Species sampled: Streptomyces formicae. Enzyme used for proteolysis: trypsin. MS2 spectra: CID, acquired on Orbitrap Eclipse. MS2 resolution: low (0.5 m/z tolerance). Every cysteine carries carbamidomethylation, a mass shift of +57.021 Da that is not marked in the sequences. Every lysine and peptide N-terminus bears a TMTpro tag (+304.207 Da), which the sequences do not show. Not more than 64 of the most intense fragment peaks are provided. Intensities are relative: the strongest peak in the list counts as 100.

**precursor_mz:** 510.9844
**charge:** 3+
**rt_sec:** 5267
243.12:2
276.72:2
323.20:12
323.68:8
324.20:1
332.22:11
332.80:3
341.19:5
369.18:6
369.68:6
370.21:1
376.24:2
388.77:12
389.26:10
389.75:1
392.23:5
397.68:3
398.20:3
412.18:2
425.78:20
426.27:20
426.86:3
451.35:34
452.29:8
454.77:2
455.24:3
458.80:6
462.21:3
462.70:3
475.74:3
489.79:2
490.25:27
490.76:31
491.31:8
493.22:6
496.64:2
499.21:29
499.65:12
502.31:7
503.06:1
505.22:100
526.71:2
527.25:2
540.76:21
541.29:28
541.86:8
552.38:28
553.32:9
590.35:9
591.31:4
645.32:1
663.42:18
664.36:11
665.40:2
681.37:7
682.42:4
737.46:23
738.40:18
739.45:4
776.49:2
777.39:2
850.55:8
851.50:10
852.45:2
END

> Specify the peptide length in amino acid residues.
Its length is 8 residues.

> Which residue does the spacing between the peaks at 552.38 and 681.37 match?
A difference of 128.99 is observed; it matches glutamate (E), residue mass 129.04.

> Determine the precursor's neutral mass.
The value is 1529.931 Da, the product of (m/z − 1.00728) and 3.

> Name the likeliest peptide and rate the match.
* LTAFLETK, confident

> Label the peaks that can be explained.
y4-H2O++	388.77
y4++	397.68
b5++	425.78
y1	451.35
y1 M+1	452.29
b6++	490.76
precursor-H2O+++	505.22
b7++	541.29
y2	552.38
y2 M+1	553.32
b3	590.35
b3 M+1	591.31
y3-H2O	663.42
y3	681.37
b4	737.46
b5	850.55

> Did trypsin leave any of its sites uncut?
No, none.